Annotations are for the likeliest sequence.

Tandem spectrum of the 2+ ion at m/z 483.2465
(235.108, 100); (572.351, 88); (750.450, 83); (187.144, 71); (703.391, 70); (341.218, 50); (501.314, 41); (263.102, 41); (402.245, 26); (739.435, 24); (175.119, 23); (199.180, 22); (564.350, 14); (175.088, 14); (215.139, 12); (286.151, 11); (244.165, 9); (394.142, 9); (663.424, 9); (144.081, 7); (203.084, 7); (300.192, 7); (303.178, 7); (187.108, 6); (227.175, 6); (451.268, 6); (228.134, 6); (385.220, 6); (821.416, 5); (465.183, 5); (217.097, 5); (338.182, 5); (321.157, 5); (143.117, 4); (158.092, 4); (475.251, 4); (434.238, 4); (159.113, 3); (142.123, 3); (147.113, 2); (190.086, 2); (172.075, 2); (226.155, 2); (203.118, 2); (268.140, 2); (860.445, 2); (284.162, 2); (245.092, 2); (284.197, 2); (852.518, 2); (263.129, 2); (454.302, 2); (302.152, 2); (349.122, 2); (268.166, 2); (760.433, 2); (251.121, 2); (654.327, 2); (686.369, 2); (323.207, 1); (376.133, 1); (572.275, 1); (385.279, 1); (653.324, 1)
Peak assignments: y1 at 175.119 | y2 at 303.178 | y3 at 402.245 | y4 at 501.314 | y5 at 572.351 | y6 at 703.391 | b2 at 263.102 | b3 at 394.142 | b4 at 465.183 | y1-NH3 at 158.092 | y2-NH3 at 286.151 | y3-NH3 at 385.220 | y6-NH3 at 686.369 | b2-H2O at 245.092 | b3-H2O at 376.133 | a2 at 235.108 | int. MA at 203.084 | int. VQ at 228.134 | int. MAV at 302.152
Assignment: DFMAVVQR, very strong
Explained intensity: 52% | Backbone bonds with an ion: 6 of 7 | Source protein: 3,4-dihydroxy-2-butanone 4-phosphate synthase (ribA, Q6MIV8) | Protein positions: 264-271 | Observed mass: 964.478 Da | Order taken from the database: D1-F2

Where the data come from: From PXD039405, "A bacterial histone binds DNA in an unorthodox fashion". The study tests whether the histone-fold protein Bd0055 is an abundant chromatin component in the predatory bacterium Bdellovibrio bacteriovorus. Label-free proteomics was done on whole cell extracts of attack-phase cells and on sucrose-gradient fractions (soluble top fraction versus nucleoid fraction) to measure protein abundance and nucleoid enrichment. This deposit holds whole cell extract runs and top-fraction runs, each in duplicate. Sample details: organism: Bdellovibrio bacteriovorus; material: cells; extract: whole cell extract; method: Q Exactive, HCD, 120 min gradient. Proteolysis: trypsin. MS2 fragmentation method: HCD.